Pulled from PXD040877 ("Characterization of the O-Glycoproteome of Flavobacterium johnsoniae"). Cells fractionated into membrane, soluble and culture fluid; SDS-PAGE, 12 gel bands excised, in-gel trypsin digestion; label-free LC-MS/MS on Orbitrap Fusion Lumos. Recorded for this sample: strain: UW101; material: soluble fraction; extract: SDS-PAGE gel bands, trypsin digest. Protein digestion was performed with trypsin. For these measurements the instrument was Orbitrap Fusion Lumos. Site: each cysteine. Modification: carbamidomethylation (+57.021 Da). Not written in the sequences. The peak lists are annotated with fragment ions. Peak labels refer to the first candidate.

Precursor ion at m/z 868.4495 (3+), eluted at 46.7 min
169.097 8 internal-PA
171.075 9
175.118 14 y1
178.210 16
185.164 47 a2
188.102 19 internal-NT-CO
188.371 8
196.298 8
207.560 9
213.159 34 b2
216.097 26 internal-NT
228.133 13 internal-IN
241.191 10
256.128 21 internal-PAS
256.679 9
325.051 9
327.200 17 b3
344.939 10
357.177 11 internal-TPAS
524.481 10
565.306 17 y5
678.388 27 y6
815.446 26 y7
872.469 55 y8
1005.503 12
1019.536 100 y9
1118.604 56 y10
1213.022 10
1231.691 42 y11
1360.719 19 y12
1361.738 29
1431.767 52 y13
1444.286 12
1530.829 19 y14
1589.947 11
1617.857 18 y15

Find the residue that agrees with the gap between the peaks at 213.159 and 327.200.
Measured gap 114.041 versus residue mass 114.043: a match to asparagine (N).

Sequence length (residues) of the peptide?
Residue count: 25.

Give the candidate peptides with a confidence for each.
VINTPASSSESVAELVFGHLFSGVR
How sure: very strong

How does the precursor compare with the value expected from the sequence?
Theoretical m/z = 868.4536, thus error = -4.8 ppm.

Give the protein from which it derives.
D-isomer specific 2-hydroxyacid dehydrogenase, NAD-binding (Fjoh_2461, A5FH27), residues 90 to 114.

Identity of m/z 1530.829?
What appears at m/z 1530.829 is y14, namely the last 14 residues (VAELVFGHLFSGVR), charge 1+.

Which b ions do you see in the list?
b2 and b3.